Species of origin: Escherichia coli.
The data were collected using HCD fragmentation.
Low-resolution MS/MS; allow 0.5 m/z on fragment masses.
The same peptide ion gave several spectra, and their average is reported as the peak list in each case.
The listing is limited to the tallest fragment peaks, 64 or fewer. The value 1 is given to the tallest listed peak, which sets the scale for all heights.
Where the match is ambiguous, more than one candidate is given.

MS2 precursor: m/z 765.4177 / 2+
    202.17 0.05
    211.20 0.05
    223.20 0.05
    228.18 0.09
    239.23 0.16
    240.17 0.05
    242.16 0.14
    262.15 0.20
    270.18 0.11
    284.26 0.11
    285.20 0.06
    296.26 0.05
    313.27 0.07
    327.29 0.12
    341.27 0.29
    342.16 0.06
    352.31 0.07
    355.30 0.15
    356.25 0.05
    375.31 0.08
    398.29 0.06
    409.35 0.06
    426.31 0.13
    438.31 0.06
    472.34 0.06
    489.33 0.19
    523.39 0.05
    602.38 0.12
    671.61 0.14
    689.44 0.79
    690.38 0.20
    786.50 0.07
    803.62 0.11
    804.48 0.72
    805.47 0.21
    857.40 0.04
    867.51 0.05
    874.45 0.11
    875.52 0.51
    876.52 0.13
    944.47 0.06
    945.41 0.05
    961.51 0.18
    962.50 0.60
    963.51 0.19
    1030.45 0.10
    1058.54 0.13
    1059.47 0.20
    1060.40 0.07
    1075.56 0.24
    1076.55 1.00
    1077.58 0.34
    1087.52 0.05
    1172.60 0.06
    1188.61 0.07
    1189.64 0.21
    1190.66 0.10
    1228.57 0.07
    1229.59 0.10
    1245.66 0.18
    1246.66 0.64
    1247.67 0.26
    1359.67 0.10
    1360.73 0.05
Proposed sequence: VALGLNSAN[+0.9840]SINISR
Match confidence: strong
Elemental formula: C64H112N20O23
Matched intensity: 75%
Residues the ladder does not order: V1-A2, S14-R15
Peaks accounted for: y2 = 262.15 | b3 = 284.26 | a4 = 313.27 | b4 = 341.27 | y3 = 375.31 | a5 = 426.31 | y8++ = 438.31 | y4-NH3 = 472.34 | y4 = 489.33 | y5 = 602.38 | y6 = 689.44 | y6 isotope = 690.38 | y7-H2O = 786.50 | y7 = 804.48 | y7 isotope = 805.47 | y8-H2O = 857.40 | y8 = 875.52 | y8 isotope = 876.52 | y9-H2O = 944.47 | y9 = 962.50 | y9 isotope = 963.51 | y10-H2O = 1058.54 | y10-NH3 = 1059.47 | y10-NH3 isotope = 1060.40 | y10 = 1076.55 | y10 isotope = 1077.58 | y11-NH3 = 1172.60 | y11 = 1189.64 | y11 isotope = 1190.66 | y12-H2O = 1228.57 | y12-NH3 = 1229.59 | y12 = 1246.66 | y12 isotope = 1247.67 | y13 = 1359.67 | y13 isotope = 1360.73